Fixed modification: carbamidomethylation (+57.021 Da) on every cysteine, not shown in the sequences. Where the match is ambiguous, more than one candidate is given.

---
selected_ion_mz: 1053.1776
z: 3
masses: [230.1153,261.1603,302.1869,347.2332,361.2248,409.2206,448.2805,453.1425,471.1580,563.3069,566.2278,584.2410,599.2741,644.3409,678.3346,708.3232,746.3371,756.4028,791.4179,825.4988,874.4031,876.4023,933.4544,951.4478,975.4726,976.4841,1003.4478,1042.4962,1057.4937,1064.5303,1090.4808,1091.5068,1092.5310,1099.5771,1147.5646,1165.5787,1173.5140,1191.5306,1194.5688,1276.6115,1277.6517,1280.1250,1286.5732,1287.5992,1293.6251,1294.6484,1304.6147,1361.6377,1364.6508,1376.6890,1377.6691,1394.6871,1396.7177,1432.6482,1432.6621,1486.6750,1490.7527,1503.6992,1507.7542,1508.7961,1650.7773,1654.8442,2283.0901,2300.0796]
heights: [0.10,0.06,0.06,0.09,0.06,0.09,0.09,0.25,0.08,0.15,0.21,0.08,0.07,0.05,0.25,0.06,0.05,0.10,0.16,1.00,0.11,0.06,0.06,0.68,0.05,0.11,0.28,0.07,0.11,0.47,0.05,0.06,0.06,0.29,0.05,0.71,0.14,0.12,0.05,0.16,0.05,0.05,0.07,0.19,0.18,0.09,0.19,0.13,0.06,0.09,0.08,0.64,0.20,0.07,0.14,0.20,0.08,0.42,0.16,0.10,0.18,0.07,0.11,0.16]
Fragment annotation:
- internal TQ, 230.1153
- internal FL, 261.1603
- y3, 347.2332
- y4, 448.2805
- y5, 563.3069
- y6, 678.3346
- b13-NH3^2, 708.3232
- b6, 746.3371
- y7, 791.4179
- b7, 874.4031
- y8-H2O, 933.4544
- y8, 951.4478
- b8, 1003.4478
- y9, 1064.5303
- b9, 1090.4808
- y10-H2O, 1147.5646
- y10, 1165.5787
- b10-H2O, 1173.5140
- b10, 1191.5306
- y11-NH3, 1276.6115
- y23^2, 1280.1250
- b11-H2O, 1286.5732
- y11, 1293.6251
- b11, 1304.6147
- b12, 1361.6377
- y12-H2O, 1376.6890
- y12-NH3, 1377.6691
- y12, 1394.6871
- b13, 1432.6482
- b14-NH3, 1486.6750
- y13-NH3, 1490.7527
- b14, 1503.6992
- y13, 1507.7542
- b15, 1650.7773
- y14, 1654.8442
Proposed sequence: GQFHEFQESTIGAAFLTQTLCLDDTTVK
P(correct): 0.99
Intensity explained: 62% | Cleavages seen: 21 of 27 | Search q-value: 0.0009

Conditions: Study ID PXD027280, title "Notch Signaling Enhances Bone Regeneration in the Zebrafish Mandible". Source organism: Danio rerio. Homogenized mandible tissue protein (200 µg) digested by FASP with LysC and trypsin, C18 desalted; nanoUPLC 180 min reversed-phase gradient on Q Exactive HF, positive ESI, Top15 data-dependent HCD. The sample: material: regenerating mandible tissue. Protease: trypsin. Run on Q Exactive HF. Multiply charged fragments may be listed at their singly charged m/z, since the data were charge-deconvoluted.